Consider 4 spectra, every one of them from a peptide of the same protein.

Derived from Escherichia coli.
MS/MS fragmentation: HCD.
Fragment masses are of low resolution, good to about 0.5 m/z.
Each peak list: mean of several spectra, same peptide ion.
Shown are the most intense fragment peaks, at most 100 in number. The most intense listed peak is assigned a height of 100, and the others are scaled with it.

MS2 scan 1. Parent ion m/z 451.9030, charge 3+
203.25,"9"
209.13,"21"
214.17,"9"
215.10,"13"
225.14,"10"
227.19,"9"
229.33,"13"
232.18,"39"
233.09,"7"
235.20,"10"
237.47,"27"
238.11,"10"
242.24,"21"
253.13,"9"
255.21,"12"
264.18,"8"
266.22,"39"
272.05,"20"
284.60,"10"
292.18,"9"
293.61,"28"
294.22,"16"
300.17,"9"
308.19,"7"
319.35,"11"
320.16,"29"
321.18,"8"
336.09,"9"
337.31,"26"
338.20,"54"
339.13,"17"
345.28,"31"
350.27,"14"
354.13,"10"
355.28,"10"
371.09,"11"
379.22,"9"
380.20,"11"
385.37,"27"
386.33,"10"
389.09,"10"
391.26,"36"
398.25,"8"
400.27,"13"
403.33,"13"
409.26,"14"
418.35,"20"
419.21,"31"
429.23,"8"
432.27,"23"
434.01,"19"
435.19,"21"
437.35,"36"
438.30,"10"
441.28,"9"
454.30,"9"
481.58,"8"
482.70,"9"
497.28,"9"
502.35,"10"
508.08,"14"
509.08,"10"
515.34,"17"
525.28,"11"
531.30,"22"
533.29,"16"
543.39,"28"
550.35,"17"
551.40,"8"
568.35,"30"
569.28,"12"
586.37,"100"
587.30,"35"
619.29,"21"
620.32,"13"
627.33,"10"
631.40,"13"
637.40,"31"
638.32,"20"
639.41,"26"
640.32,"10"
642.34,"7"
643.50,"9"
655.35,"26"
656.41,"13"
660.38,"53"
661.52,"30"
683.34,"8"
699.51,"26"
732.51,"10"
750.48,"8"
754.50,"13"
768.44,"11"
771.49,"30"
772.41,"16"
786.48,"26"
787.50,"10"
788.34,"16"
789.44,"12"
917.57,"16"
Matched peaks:
y2-H2O+	214.17
y2-NH3+	215.10
y2+	232.18
a3+	292.18
b6++	319.35
b3+	320.16
y3+	345.28
y11+++ or a4+	391.26
b4+	419.21
y4+	432.27
y5-H2O+	515.34
y5+	533.29
b5+	550.35
b5+ isotope	551.40
y11++	586.37
b6+	637.40
b7+	750.48
Suggested sequence: E[Glu->pyro-Glu]AHVMSLATSIGR
ID confidence: 0.99

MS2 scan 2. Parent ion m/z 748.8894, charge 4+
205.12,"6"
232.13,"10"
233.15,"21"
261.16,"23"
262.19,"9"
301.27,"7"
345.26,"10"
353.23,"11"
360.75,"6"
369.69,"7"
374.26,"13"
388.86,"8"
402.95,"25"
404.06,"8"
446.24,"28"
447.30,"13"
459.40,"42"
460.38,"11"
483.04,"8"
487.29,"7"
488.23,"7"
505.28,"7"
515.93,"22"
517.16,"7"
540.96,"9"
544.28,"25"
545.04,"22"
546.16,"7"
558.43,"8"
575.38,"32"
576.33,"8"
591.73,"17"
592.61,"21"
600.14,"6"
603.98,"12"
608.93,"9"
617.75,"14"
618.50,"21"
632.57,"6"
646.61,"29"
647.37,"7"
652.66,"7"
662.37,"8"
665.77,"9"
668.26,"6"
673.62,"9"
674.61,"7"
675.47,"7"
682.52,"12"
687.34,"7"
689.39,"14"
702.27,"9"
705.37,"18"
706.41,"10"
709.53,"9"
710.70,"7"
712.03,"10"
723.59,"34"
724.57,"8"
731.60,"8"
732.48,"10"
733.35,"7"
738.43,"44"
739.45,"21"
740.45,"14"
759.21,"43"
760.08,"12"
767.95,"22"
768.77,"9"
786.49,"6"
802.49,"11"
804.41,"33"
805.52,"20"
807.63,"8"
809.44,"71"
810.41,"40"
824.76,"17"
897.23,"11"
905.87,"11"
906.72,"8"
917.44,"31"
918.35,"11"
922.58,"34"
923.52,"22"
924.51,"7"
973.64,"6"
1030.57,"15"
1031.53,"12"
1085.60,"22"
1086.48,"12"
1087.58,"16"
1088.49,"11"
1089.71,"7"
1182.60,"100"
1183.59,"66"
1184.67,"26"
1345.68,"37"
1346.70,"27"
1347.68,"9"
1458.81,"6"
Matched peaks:
y2+	232.13
y3+	345.26
b6++	353.23
y6++	369.69
b7++	402.95
y4+	446.24
b8++	459.40
b4+	487.29
b9++	515.93
y5+	575.38
y5+ isotope	576.33
b11++	617.75
b12++	646.61
b6-H2O+	687.34
b6+	705.37
b6+ isotope	706.41
b14-H2O++	723.59
b14++	732.48
y6+	738.43
y6+ isotope	739.45
b15-H2O++	759.21
b15++	767.95
b7-H2O+	786.49
b7+	804.41
b7+ isotope	805.52
y7+	809.44
y7+ isotope	810.41
b16++	824.76
b17-H2O++	897.23
b17++	905.87
b8+	917.44
b8+ isotope	918.35
y8+	922.58
y8+ isotope	923.52
b9+	1030.57
b9+ isotope	1031.53
y9+	1085.60
y9+ isotope	1086.48
b10+	1087.58
b10+ isotope	1088.49
y10+	1182.60
y10+ isotope	1183.59
y11+	1345.68
y11+ isotope	1346.70
y12+	1458.81
Suggested sequence: DPHHFAVLLGFGATAIYPYLAYETLGR
ID confidence: 0.99

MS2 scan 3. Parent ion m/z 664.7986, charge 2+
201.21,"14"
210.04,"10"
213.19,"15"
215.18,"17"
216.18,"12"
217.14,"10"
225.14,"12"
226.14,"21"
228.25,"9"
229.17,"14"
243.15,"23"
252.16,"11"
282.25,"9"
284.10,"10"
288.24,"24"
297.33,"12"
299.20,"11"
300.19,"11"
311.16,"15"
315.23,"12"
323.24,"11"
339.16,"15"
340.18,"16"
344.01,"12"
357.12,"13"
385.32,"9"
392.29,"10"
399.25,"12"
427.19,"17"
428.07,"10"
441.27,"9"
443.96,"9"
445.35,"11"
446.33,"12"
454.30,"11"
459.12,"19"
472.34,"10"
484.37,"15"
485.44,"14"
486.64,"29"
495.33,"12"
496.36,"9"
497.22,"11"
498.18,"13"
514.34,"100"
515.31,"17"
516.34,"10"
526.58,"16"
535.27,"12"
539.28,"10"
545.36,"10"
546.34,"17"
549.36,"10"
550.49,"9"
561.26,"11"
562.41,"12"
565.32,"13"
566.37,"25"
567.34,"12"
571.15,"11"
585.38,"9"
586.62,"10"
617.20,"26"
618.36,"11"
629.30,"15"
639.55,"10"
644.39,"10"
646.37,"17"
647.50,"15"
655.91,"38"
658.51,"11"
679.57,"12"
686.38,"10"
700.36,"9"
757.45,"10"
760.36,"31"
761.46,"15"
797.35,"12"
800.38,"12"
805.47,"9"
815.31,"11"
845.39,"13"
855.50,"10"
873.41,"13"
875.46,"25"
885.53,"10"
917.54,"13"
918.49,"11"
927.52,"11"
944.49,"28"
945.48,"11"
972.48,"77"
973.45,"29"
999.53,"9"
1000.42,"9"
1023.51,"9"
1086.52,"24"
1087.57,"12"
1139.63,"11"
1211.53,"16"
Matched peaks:
a2+	215.18
b2-H2O+	225.14
b2-NH3+	226.14
b2+	243.15
y2+	288.24
b3-H2O+	339.16
b3-NH3+	340.18
b3+	357.12
y3-H2O+	399.25
b4+	454.30
y4+	514.34
y4+ isotope	515.31
y5+	629.30
prec-H2O++	655.91
b6+	700.36
y6+	760.36
y6+ isotope	761.46
b7-H2O+	797.35
b7+	815.31
y7+	875.46
y8+	972.48
y8+ isotope	973.45
y9+	1086.52
y9+ isotope	1087.57
Suggested sequence: QNNPDMDPELR
ID confidence: 0.99

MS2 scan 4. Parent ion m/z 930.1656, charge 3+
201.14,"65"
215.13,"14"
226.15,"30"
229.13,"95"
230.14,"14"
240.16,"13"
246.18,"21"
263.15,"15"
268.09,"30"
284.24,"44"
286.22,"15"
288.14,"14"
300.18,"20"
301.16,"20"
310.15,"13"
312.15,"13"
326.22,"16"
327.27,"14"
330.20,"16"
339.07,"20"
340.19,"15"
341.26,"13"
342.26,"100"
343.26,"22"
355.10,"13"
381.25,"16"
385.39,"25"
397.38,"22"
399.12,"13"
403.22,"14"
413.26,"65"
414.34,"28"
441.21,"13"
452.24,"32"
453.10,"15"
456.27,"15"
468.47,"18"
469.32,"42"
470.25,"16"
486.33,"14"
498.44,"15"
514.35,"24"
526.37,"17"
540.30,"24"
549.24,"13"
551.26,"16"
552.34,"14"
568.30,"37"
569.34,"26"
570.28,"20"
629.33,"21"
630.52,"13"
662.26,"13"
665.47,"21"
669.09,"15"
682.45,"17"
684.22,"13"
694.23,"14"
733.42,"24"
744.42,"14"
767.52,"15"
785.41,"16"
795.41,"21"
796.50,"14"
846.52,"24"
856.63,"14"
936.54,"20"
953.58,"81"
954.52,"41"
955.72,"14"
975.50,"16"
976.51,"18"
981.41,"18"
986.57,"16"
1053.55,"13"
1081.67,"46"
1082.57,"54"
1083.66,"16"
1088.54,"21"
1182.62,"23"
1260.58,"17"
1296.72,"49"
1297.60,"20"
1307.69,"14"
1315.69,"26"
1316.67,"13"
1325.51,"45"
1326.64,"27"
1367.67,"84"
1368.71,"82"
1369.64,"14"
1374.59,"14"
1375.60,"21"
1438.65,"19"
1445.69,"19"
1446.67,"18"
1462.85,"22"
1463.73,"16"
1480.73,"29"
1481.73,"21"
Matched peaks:
a2+	201.14
b2+	229.13
y2-NH3+	286.22
b3+	342.26
b4+	413.26
b5+	526.37
y6+	785.41
y7+	856.63
y8-NH3+	936.54
y8+	953.58
y8+ isotope	954.52
y20++	1081.67
y9+	1082.57
y9+ isotope	1083.66
y11+	1296.72
y11+ isotope	1297.60
b25++	1307.69
y12+	1367.67
y12+ isotope	1368.71
y13+	1480.73
y13+ isotope	1481.73
Suggested sequence: DLLAITPGENAVNIADVEPASEL[Label:13C(6)]FKR
ID confidence: 0.99

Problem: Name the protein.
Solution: Glutamate synthase [NADPH] large chain (gltB, P09831).

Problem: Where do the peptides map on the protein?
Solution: QNNPDMDPELR (310-320), EAHVMSLATSIGR (523-535), DPHHFAVLLGFGATAIYPYLAYETLGR (658-684), DLLAITPGENAVNIADVEPASELFKR (832-857).

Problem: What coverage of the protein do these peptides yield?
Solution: 77 of its 1486 residues (5%).